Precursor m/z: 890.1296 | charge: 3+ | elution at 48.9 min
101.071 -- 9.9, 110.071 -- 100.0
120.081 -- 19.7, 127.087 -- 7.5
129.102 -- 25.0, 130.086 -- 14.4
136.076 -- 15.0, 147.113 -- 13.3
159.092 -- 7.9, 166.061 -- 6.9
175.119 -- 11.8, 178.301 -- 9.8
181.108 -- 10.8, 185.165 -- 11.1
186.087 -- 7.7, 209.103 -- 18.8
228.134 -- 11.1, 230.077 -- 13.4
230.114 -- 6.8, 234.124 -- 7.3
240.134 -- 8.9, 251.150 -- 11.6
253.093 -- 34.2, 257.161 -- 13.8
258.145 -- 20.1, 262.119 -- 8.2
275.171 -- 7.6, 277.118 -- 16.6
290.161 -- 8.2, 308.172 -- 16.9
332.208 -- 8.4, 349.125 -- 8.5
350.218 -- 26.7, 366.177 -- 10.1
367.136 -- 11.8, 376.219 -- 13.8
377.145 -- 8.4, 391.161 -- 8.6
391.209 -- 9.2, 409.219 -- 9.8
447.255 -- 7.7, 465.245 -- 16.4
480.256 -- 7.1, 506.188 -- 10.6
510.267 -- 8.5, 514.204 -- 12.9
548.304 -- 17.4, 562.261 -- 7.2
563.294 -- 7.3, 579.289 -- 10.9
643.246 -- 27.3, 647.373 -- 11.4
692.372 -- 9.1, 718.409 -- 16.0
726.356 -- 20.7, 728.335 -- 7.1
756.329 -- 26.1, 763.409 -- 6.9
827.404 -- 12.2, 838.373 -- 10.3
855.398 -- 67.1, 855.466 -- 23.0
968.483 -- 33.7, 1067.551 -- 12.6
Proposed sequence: VLHDNFEIVQGLM(+15.99)TTVHAVTATQK, 99%
Modifications: oxidation on M13
Elemental formula: C117H190N32O37S
Precursor mass error: -0.8 ppm
Share of listed intensity explained: 80%
Cleavages seen: 15 of 23
Neutral mass: 2667.367 Da
Order not shown by the fragments: V1-H3, Q10-V16
Fragment matches: 101.071 imm(Q) | 110.071 imm(H) | 120.081 imm(F) | 129.102 y1-H2O | 130.086 y1-NH3 | 147.113 y1 | 181.108 internal HA-CO | 185.165 a2 | 186.087 internal QG | 209.103 internal HA | 228.134 internal VQ | 230.077 internal DN | 230.114 internal TQ | 234.124 internal NF-CO | 251.150 internal LH | 253.093 internal HD | 257.161 y2-H2O | 258.145 y2-NH3 | 262.119 internal NF | 275.171 y2 | 277.118 internal FE | 308.172 internal VHA | 332.208 b3-H2O | 350.218 b3 | 366.177 internal LHD | 367.136 internal HDN | 376.219 y3 | 377.145 internal DNF | 391.161 internal NFE | 409.219 internal TVHA | 447.255 y4 | 465.245 b4 | 506.188 internal DNFE | 514.204 internal HDNF | 548.304 y5 | 562.261 b5-NH3 | 579.289 b5 | 647.373 y6 | 718.409 y7 | 726.356 b6 | 827.404 a7 | 838.373 b7-NH3 | 855.398 b7 | 855.466 y8 | 968.483 b8 | 1067.551 b9

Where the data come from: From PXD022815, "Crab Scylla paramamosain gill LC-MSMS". The sample was prepared from Scylla paramamosain. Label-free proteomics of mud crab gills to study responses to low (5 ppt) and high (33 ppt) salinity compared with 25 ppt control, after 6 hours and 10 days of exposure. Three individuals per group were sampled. Proteolysis was carried out with trypsin. Precursors were fragmented using HCD; instrument: Orbitrap Fusion Lumos.